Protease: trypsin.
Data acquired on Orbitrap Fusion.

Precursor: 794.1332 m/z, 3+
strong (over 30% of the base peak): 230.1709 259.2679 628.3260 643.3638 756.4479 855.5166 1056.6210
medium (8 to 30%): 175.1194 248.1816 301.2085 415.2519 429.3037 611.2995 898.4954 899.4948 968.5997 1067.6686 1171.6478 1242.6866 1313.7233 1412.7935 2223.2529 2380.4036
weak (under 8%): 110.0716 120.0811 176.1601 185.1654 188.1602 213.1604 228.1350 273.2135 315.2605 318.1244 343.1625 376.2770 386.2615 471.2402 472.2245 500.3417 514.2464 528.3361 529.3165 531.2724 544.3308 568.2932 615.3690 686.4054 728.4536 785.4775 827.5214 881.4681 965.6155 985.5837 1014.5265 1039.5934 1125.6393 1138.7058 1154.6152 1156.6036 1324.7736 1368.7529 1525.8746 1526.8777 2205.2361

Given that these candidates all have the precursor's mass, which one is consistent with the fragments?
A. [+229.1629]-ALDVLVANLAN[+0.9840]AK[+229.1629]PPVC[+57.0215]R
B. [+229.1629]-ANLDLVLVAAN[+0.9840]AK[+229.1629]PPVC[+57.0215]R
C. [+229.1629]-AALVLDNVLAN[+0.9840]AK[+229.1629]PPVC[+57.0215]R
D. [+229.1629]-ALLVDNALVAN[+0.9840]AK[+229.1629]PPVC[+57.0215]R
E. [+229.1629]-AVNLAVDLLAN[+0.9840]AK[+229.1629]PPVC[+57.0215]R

Answer: B
Matches among the b and y ions: 11 for A, 20 for B, 10 for C, 12 for D and 10 for E.

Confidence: 99%
Fragment assignments:
175.1194: y1
185.1654: int(LV-CO)
213.1604: int(LV)
228.1350: int(NL)
230.1709: cleaved tag
273.2135: a1
301.2085: b1
318.1244: y2-NH3
343.1625: int(NLD)
415.2519: b2
429.3037: int(AK[+229.1629])
500.3417: a3
514.2464: y4-NH3
528.3361: b3
531.2724: y4
544.3308: int(N[+0.9840]AK[+229.1629])
611.2995: y5-NH3
615.3690: a4
628.3260: y5
643.3638: b4
728.4536: a5
756.4479: b5
827.5214: a6
855.5166: b6
968.5997: b7
985.5837: y6
1039.5934: y7-NH3
1056.6210: y7
1067.6686: b8
1138.7058: b9
1154.6152: y8-NH3
1171.6478: y8
1242.6866: y9
1313.7233: y10
1324.7736: b11
1412.7935: y11
1525.8746: y12
1526.8777: y12 isotope